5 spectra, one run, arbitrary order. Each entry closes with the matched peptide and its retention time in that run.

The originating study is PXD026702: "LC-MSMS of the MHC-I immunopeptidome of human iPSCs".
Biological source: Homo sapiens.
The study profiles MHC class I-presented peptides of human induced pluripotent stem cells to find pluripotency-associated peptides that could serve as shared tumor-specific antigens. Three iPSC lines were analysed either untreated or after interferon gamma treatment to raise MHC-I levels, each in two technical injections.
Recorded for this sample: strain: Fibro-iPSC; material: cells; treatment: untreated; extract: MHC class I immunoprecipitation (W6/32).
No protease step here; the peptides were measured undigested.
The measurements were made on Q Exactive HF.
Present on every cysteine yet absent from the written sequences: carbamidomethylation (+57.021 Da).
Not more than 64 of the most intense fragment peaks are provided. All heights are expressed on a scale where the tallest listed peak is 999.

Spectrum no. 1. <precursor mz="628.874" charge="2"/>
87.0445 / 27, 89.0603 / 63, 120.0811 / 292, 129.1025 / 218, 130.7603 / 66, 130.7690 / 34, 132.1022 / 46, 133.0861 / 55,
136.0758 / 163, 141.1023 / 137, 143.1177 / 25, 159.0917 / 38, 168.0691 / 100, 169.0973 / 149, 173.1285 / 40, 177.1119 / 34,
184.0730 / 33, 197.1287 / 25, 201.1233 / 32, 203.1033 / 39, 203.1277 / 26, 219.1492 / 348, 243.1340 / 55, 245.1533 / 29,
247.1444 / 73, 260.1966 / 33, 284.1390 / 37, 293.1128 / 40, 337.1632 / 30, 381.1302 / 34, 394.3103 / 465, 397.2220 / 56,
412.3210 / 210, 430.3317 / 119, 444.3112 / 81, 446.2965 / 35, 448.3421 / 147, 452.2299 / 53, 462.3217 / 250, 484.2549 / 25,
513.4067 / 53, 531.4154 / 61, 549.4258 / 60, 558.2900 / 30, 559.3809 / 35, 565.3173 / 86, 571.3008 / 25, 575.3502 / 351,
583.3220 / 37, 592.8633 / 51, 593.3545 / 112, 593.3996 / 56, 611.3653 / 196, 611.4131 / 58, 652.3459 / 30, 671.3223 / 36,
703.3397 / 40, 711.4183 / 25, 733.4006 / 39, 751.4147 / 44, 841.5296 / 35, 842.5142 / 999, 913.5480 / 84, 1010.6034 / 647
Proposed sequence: FVPAPWLSVKL
Assignment confidence: 99%
Explained peaks:
ion	m/z
y(7)	842.5142
y(9)	1010.6034
a(2)	219.1492
imm. F	120.0811
int(PAPWL)	565.3173
y(8)	913.5480
b(2)	247.1444
b(4)-H2O	397.2220
int(PAPW)	452.2299
y(1)	132.1022
imm. W	159.0917
int(PWLSV)	583.3220
y(5)	559.3809
y(4)	446.2965
y(2)	260.1966
int(PAPWLS)	652.3459
int(PWLSVK)	711.4183
int(PWLS)	484.2549
RT (min): 94.3

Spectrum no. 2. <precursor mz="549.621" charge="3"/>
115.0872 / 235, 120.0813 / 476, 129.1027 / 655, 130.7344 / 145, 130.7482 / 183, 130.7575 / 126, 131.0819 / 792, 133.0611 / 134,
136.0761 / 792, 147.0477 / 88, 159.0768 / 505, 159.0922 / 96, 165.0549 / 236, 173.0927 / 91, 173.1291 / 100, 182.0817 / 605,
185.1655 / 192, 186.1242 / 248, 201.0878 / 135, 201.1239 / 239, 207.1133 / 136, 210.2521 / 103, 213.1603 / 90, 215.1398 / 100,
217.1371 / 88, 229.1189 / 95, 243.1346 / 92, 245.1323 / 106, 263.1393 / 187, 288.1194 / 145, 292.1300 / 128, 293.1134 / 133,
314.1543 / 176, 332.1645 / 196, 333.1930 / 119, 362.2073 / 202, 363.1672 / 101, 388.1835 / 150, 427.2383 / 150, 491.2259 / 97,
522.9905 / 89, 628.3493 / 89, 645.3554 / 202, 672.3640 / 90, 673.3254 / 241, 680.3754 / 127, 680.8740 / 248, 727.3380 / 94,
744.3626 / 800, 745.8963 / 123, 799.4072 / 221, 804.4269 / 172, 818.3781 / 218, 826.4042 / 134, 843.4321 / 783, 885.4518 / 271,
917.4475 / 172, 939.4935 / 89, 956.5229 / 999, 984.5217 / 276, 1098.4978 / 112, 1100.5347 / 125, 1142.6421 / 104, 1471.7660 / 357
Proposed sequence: SAEAFGKIVAERPGTN
Assignment confidence: 99%
Explained peaks:
ion	m/z
y(9)	956.5229
y(7)	744.3626
a(2)	131.0819
y(8)	843.4321
b(2)	159.0768
imm. F	120.0813
y(14)-NH3	1471.7660
int(GK)	186.1242
y(6)	673.3254
int(IV-CO)	185.1655
b(8)	804.4269
y(4)	388.1835
b(3)	288.1194
int(AE)	201.0878
y(8)-NH3	826.4042
y(1)	133.0611
y(13)++	680.3754
int(FGK)	333.1930
y(7)-NH3	727.3380
int(AE-CO)	173.0927
int(IV)	213.1603
y(9)-NH3	939.4935
RT (min): 50.6

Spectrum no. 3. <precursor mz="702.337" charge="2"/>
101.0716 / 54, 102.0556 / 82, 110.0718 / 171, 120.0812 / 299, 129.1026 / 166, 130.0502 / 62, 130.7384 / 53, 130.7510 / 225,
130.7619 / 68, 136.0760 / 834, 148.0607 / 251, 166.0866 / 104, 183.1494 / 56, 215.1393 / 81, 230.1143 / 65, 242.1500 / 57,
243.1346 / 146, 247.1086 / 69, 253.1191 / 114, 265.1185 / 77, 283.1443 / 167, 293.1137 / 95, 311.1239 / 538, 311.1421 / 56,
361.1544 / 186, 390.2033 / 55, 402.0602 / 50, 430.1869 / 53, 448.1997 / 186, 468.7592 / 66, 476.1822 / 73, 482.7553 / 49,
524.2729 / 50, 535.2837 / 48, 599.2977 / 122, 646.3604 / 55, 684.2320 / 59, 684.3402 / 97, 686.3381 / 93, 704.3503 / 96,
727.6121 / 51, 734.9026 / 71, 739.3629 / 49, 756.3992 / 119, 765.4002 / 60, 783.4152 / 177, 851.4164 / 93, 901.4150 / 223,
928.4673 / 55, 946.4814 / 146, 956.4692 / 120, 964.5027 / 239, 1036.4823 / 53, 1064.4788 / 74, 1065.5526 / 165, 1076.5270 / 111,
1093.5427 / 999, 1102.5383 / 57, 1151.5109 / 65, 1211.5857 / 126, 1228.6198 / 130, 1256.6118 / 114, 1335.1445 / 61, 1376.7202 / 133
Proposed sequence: FYHKQFLEYE
Assignment confidence: 99%
Explained peaks:
ion	m/z
b(8)	1093.5427
imm. Y	136.0760
y(2)	311.1239
imm. F	120.0812
y(1)	148.0607
b(7)	964.5027
b(3)	448.1997
imm. H	110.0718
a(2)	283.1443
a(8)	1065.5526
int(LE)	243.1346
b(7)-H2O	946.4814
a(9)	1228.6198
y(7)	956.4692
b(9)	1256.6118
b(8)-NH3	1076.5270
b(5)	704.3503
y(2)-H2O	293.1137
b(5)-H2O	686.3381
b(6)	851.4164
imm. E	102.0556
int(LE-CO)	215.1393
y(1)-H2O	130.0502
b(2)	311.1421
int(FLE)	390.2033
imm. Q	101.0716
b(3)-H2O	430.1869
b(7)++	482.7553
Likely co-fragmented peptide: MRDPVSSQYSSF/2 at m/z 702.32, with y(1) 166.0866, y(2) 253.1191, b(5) 599.2977, b(8) 901.4150, b(9) 1064.4788, b(10) 1151.5109
RT (min): 55.1

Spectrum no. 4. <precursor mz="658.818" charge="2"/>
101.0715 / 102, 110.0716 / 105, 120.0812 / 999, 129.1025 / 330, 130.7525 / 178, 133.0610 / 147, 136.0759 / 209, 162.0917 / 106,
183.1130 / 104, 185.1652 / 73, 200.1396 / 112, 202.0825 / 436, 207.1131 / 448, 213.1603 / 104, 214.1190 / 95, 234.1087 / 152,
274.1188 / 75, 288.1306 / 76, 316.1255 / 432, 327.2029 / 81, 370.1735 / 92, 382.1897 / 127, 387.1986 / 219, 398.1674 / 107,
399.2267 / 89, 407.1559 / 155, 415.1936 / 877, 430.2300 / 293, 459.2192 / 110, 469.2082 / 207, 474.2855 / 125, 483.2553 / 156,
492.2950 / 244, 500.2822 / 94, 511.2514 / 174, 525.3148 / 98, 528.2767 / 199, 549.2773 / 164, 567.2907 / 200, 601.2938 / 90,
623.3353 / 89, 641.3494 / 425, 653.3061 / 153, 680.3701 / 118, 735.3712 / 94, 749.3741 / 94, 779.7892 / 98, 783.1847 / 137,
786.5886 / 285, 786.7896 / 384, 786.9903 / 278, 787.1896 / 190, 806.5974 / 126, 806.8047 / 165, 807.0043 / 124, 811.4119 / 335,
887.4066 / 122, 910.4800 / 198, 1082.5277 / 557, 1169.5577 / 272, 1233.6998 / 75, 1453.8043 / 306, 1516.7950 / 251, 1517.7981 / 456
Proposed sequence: FSGDVMIHPVTN
Assignment confidence: 99%
Explained peaks:
ion	m/z
imm. F	120.0812
y(10)	1082.5277
a(2)	207.1131
y(7)	811.4119
y(4)	430.2300
y(11)	1169.5577
y(5)	567.2907
y(8)	910.4800
y(5)-H2O	549.2773
b(4)	407.1559
y(2)	234.1087
y(1)	133.0610
int(MIH)	382.1897
b(8)	887.4066
y(6)	680.3701
imm. H	110.0716
b(3)-H2O	274.1188
RT (min): 56.5

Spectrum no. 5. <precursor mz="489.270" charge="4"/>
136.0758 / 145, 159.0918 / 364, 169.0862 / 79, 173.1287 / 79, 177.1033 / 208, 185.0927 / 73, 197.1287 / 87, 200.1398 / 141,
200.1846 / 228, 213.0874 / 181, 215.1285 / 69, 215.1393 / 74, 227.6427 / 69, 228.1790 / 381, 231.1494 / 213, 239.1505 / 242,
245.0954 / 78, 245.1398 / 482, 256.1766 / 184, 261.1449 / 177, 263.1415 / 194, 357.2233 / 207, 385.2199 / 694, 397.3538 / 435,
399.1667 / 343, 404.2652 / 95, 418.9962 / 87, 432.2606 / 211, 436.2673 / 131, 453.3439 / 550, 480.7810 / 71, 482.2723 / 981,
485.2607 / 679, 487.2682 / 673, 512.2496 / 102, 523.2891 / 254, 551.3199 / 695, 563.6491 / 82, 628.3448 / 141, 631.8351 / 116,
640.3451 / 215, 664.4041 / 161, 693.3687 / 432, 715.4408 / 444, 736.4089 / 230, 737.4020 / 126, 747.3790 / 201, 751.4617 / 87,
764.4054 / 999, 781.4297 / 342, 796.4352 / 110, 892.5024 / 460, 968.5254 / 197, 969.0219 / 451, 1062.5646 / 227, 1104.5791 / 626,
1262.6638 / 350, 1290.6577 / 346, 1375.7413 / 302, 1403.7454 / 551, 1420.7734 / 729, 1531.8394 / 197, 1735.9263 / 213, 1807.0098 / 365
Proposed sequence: VREPPNAKPDWLKVGFT
Assignment confidence: 99%
Explained peaks:
ion	m/z
b(7)	764.4054
b(4)	482.2723
y(5)	551.3199
b(3)	385.2199
b(10)	1104.5791
b(12)	1403.7454
b(8)	892.5024
b(6)	693.3687
a(2)	228.1790
imm. W	159.0918
a(11)	1262.6638
b(11)	1290.6577
int(PDW)	399.1667
y(12)	1375.7413
b(2)-NH3	239.1505
a(7)	736.4089
y(9)	1062.5646
int(PDWLK)	640.3451
int(KVGF)	432.2606
a(3)	357.2233
b(7)-NH3	747.3790
b(13)	1531.8394
b(2)	256.1766
int(PD)	213.0874
y(6)	664.4041
int(AK)	200.1398
int(PDWL)	512.2496
int(PD-CO)	185.0927
RT (min): 68.0